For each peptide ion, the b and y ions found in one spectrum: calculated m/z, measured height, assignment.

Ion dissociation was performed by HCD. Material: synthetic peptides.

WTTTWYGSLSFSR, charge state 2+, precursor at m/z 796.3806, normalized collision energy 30
175.119 14 y(1)
262.151 5 y(2)
288.134 25 b(2)
409.219 4 y(3)
496.251 14 y(4)
696.367 13 y(6)
753.389 86 y(7)
916.452 100 y(8)
1102.532 48 y(9)
1203.579 32 y(10)
1304.627 44 y(11)
1405.675 12 y(12)

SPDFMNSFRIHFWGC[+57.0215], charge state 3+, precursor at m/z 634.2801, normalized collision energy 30
179.048 100 y(1)
185.092 66 b(2)
236.070 87 y(2)
300.119 38 b(3)
422.149 54 y(3)
447.187 9 b(4)
541.740 10 b(9)(2+)
569.218 20 y(4)
662.306 17 y(10)(2+)
666.811 24 b(11)(2+)
706.277 14 y(5)
727.826 31 y(11)(2+)
740.346 21 b(12)(2+)
801.361 44 y(12)(2+)
819.361 18 y(6)
858.874 65 y(13)(2+)
861.896 13 b(14)(2+)
907.401 13 y(14)(2+)
975.462 7 y(7)
1195.556 8 b(10)
1209.562 6 y(9)
1323.605 12 y(10)
1332.615 5 b(11)

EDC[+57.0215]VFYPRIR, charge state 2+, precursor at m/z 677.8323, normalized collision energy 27
175.119 12 y(1)
288.203 1 y(2)
405.107 8 b(3)
426.248 1 y(6)(2+)
504.176 4 b(4)
541.357 7 y(4)
555.797 100 y(8)(2+)
613.311 17 y(9)(2+)
651.244 1 b(5)
704.420 4 y(5)
851.489 6 y(6)
950.557 1 y(7)
1180.546 6 b(9)

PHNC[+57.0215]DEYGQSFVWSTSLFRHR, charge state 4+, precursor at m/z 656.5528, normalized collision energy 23
175.119 9 y(1)
312.613 7 b(5)(2+)
377.135 19 b(6)(2+)
430.235 6 y(10)(3+)
458.666 15 b(7)(2+)
479.258 3 y(11)(3+)
487.177 15 b(8)(2+)
502.275 23 y(8)(2+)
550.955 5 y(13)(3+)
551.206 26 b(9)(2+)
569.962 6 y(14)(3+)
594.722 24 b(10)(2+)
595.315 79 y(9)(2+)
624.219 5 b(5)
624.316 9 y(15)(3+)
644.849 71 y(10)(2+)
668.257 7 b(11)(2+)
717.791 7 b(12)(2+)
718.383 57 y(11)(2+)
753.262 37 b(6)
761.899 100 y(12)(2+)
825.929 29 y(13)(2+)
854.439 47 y(14)(2+)
916.325 15 b(7)
935.971 8 y(15)(2+)
973.347 8 b(8)

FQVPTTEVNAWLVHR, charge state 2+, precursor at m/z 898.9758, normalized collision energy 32
175.119 8 y(1)
276.134 100 b(2)
312.178 10 y(2)
375.203 12 b(3)
411.246 8 y(3)
472.255 1 b(4)
497.783 1 y(8)(2+)
524.330 7 y(4)
612.828 4 y(10)(2+)
663.352 3 y(11)(2+)
674.351 1 b(6)
710.410 9 y(5)
711.878 27 y(12)(2+)
761.412 8 y(13)(2+)
781.447 6 y(6)
803.393 1 b(7)
895.490 15 y(7)
902.462 1 b(8)
994.558 12 y(8)
1016.505 1 b(9)
1123.601 8 y(9)
1224.648 9 y(10)
1325.696 7 y(11)
1422.749 65 y(12)
1521.817 6 y(13)